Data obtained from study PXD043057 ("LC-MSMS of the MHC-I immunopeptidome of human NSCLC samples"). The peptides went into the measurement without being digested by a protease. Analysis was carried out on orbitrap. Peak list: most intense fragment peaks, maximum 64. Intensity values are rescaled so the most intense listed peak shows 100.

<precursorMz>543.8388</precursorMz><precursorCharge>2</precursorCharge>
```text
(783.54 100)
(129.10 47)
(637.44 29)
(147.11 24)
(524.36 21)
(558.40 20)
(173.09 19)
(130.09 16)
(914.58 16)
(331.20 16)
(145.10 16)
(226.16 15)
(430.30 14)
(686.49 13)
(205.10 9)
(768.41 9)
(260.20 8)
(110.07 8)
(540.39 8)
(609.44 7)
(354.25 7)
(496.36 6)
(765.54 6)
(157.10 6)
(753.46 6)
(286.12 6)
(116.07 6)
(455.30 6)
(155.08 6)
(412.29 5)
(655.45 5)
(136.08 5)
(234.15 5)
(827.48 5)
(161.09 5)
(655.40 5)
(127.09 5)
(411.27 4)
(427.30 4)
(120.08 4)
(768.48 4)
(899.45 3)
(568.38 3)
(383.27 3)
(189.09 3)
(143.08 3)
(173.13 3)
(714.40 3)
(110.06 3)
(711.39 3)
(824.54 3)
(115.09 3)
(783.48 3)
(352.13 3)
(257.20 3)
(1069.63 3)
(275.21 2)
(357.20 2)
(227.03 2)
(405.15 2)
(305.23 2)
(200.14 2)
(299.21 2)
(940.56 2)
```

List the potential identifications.
ATMPKKGILK
ID confidence: 99%
Other contenders: none close

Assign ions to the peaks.
- y(1), 147.11
- y(2), 260.20
- y(4), 430.30
- y(5), 558.40
- y(6), 686.49
- y(7), 783.54
- y(8), 914.58
- b(2), 173.09
- b(7), 714.40
- b(8), 827.48
- b(9), 940.56
- y(1)-H2O, 129.10
- y(1)-NH3, 130.09
- y(4)-H2O, 412.29
- b(2)-H2O, 155.08
- b(3)-H2O, 286.12
- a(2), 145.10
- int(PK), 226.16
- int(KK), 257.20
- int(KGI), 299.21
- int(PKK), 354.25
- int(MPK), 357.20
- int(PKKG), 411.27
- int(KKGI), 427.30
- int(PKKGI), 524.36
- int(PKKGIL), 637.44

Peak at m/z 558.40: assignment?
m/z 558.40 is assigned as y(5), that is, the last 5 residues (KGILK), charge 1+.

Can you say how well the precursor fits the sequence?
Compared with the calculated m/z (543.8388), the error amounts to 0.0 ppm.

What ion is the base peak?
m/z 783.54 is due to y(7), that is, the last 7 residues (PKKGILK), charge 1+.

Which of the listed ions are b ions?
b2, b7, b8 and b9.